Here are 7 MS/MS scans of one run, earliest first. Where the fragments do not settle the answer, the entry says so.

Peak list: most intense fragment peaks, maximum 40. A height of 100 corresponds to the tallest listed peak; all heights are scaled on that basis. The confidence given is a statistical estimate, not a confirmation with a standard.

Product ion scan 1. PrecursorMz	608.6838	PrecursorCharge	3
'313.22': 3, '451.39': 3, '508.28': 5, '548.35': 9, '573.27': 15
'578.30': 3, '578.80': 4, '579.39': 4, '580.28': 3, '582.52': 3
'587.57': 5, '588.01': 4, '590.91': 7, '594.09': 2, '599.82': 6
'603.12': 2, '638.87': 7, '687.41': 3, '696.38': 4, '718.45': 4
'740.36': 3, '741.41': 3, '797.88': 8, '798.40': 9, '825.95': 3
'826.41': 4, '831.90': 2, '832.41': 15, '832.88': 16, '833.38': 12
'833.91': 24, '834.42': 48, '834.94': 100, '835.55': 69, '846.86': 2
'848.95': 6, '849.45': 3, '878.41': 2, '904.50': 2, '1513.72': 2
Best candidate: (+304.21)-GATALC(+57.02)GGQRPK(+304.21) (probable, 90%)
Species: Streptomyces formicae | Order not fixed by the main ion series: G1-A2, T3-L5, Q9-R10
What each peak is: 451.39 y1 +K(+304.21), 548.35 y2 +P, 832.41 y4 +QR, 696.38 y10++, 718.45 b5, 878.41 b6 +C(+57.02), 638.87 b10++

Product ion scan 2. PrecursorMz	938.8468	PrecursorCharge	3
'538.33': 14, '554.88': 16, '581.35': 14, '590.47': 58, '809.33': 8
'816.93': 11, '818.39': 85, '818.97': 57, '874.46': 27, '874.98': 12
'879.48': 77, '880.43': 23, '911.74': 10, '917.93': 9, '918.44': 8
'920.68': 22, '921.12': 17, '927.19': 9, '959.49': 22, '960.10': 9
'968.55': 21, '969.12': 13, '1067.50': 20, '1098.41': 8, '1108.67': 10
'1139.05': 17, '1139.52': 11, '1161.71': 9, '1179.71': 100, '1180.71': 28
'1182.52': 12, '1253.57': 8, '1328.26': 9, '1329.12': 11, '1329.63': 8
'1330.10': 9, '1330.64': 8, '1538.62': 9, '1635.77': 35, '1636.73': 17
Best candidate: (+304.21)-K(+304.21)AAGATAPPSTADSTPEDSK(+304.21) (confident, 99%)
Species: Streptomyces formicae | Order not fixed by the main ion series: K1-T6, P9-T11, P16-D18, S19-K20
What each peak is: 538.33 y2 +SK(+304.21), 879.48 y5 +PED, 1067.50 y7 +ST, 1182.52 y8 +D, 1253.57 y9 +A, 1538.62 y12 +PST, 1635.77 y13 +P, 818.39 y13++, 1108.67 b6, 554.88 b6++, 1179.71 b7 +A, 590.47 b7++, 816.93 b12++, 874.46 b13++ +D, 917.93 b14++ +S, 1139.05 b18++, 809.33 y13-H2O++, 1161.71 b7-H2O, 959.49 b15-H2O++ or y17-H2O++, 968.55 y17++ or b15++, 880.43 y5 isotope, 1180.71 b7 isotope, 1636.73 y13 isotope

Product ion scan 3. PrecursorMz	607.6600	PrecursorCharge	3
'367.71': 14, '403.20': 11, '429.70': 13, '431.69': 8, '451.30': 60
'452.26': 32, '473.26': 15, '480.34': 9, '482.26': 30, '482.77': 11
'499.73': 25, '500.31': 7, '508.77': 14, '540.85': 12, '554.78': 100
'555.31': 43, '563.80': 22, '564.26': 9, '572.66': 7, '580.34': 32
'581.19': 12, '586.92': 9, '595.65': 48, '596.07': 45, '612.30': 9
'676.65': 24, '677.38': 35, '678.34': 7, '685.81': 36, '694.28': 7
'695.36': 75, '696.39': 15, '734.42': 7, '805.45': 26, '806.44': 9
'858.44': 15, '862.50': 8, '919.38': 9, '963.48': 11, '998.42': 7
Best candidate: (+304.21)-FPQGAGTYDEK(+304.21) (confident, 99%)
Species: Streptomyces formicae | Order not fixed by the main ion series: F1-Q3
What each peak is: 451.30 y1 +K(+304.21), 580.34 y2 +E, 695.36 y3 +D, 858.44 y4 +Y, 429.70 y4++, 480.34 y5++ +T, 508.77 y6++ +G, 572.66 y8++ +GA, 677.38 b3 +(+304.21)-FPQ, 734.42 b4 +G, 367.71 b4++, 805.45 b5 +A, 403.20 b5++, 862.50 b6 +G, 431.69 b6++, 963.48 b7 +T, 482.26 b7++, 998.42 y6-H2O, 499.73 y6-H2O++, 473.26 b7-H2O++, 554.78 b8-H2O++, 612.30 b9-H2O++, 563.80 b8++ or y8-H2O++, 685.81 b10++ or y10++, 581.19 y2 isotope, 696.39 y3 isotope, 806.44 b5 isotope

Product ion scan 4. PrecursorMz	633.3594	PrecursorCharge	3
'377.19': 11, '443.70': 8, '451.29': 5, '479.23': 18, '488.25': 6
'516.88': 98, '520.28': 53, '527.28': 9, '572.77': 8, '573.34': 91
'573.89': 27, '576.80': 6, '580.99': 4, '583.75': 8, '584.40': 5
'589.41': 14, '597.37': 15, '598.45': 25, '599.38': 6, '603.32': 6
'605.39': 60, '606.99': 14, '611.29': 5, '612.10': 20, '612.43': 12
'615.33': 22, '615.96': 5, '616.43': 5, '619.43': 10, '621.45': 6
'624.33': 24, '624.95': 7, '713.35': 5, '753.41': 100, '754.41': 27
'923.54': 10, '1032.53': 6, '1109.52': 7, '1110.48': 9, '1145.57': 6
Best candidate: (+304.21)-AALQESAGLPGPLVDR (probable, 90%)
Species: Streptomyces formicae | Order not fixed by the main ion series: A1-Q4, E5-A7, P10-R16
What each peak is: 753.41 y7, 377.19 y7++, 923.54 y9 +GL, 605.39 y12++ +ESA, 1032.53 b8, 516.88 b8++, 1145.57 b9 +L, 573.34 b9++, 754.41 y7 isotope

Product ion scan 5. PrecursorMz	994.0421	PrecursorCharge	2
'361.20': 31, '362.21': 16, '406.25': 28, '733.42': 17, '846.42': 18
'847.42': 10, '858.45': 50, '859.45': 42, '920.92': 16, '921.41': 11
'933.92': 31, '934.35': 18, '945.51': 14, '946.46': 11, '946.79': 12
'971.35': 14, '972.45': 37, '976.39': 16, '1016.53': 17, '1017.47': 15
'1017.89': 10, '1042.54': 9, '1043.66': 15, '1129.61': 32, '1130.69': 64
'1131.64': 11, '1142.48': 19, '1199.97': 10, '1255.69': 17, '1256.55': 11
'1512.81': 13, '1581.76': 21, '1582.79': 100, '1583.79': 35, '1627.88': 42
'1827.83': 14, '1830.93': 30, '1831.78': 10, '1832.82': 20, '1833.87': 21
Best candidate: (+304.21)-TPTEIVALPVADDWR (confident, 99%)
Species: Streptomyces formicae | Order not fixed by the main ion series: P2-E4, P9-D13, W14-R15
What each peak is: 361.20 y2 +WR, 858.45 y7, 971.35 y8 +L, 1042.54 y9 +A, 1581.76 y14, 406.25 b1 +(+304.21)-T, 733.42 b4 +PTE, 846.42 b5 +I, 945.51 b6 +V, 1016.53 b7 +A, 1129.61 b8 +L, 847.42 b5 isotope, 946.46 b6 isotope

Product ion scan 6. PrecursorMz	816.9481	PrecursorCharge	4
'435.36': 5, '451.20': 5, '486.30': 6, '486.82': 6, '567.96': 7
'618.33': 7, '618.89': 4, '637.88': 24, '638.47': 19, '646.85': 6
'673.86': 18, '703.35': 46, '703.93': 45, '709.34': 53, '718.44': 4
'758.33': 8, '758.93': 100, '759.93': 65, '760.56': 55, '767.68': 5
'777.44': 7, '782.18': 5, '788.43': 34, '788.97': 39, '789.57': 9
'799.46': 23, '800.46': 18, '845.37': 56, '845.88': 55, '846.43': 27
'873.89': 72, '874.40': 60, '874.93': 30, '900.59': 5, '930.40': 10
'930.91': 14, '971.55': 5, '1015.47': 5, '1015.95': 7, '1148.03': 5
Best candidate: (+304.21)-AAGVALLAYTGILGGPDADFDLAAEHK(+304.21) (probable, 90%)
Species: Streptomyces formicae | Order not fixed by the main ion series: A1-L7, Y9-T10, G11-I12, G15-A23, A24-H26
What each peak is: 451.20 y1 +K(+304.21), 788.43 y4 +AEH, 845.37 y13++, 873.89 y14++ +G, 930.91 y15++ +L, 1015.47 y17++ +GI, 900.59 b7, 971.55 b8 +A, 788.97 b14++

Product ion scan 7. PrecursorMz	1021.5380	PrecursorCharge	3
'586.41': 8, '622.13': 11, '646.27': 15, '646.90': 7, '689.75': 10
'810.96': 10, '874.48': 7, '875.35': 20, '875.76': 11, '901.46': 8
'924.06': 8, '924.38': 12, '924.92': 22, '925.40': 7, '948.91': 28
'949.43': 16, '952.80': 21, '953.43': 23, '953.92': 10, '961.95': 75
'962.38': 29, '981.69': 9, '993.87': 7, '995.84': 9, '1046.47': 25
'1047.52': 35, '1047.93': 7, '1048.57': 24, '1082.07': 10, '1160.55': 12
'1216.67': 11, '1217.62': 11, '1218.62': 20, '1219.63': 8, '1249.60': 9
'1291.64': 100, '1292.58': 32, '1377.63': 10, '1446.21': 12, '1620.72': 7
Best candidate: (+304.21)-GQGVSDESIAGALEEVGLPADLIQYAR (possible, 60%); or other (possible, 40%)
What each peak is: 949.43 y8, 1046.47 y9 +P, 1216.67 y11 +GL, 646.27 b4, 874.48 b15++, 924.38 b16++ +V, 952.80 b17++ +G, 1249.60 y24-H2O++, 1047.52 b8-NH3, 1160.55 b9-NH3

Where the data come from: The sample originates from Streptomyces formicae. Experimental condition: material: whole-cell biomass; medium: SFM agar; time: 5 days growth. Enzyme used for proteolysis: trypsin. The instrument was Orbitrap Eclipse, and the fragmentation method was CID. Fragment tolerance: 0.5 m/z.